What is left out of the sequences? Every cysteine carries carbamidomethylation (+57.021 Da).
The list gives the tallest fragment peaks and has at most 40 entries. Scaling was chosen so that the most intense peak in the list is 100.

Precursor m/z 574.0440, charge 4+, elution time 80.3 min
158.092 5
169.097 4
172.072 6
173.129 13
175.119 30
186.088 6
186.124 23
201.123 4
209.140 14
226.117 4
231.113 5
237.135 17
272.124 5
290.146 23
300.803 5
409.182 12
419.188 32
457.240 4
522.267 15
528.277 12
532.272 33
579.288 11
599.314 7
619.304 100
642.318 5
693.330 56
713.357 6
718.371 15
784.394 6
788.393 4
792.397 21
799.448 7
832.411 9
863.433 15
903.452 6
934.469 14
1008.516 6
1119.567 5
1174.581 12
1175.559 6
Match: HVGDLGNVAAGKDGVANVSIEDR
Match confidence: 99%
Mods: none
Formula: C95H157N31O35
Cleavages seen: 16 of 22
Stretches of unproven order: H1-V2, G3-D4, G11-V15
Marked peaks:
  158.092 y1-NH3
  172.072 internal-GN
  173.129 internal-SI-CO
  175.119 y1
  186.088 internal-AN
  186.124 internal-GK
  201.123 internal-SI
  209.140 a2
  237.135 b2
  272.124 internal-VGD
  290.146 y2
  409.182 b4
  419.188 y3
  522.267 b5
  532.272 y4
  579.288 b6
  619.304 y5
  693.330 b7
  718.371 y6
  788.393 b17²⁺
  792.397 b8
  832.411 y7
  863.433 b9
  903.452 y8
  934.469 b10

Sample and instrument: The sample originates from Rattus norvegicus. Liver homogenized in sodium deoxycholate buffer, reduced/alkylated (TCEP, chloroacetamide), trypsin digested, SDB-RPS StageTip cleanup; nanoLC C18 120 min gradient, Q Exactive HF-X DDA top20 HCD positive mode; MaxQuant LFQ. The sample: strain: Sprague-Dawley; material: liver; treatment: none (standard diet alone); dose: 0 mg/kg body weight; medium: standard diet; time: 12 weeks. Proteins were subjected to digestion with trypsin. Fragmentation: HCD.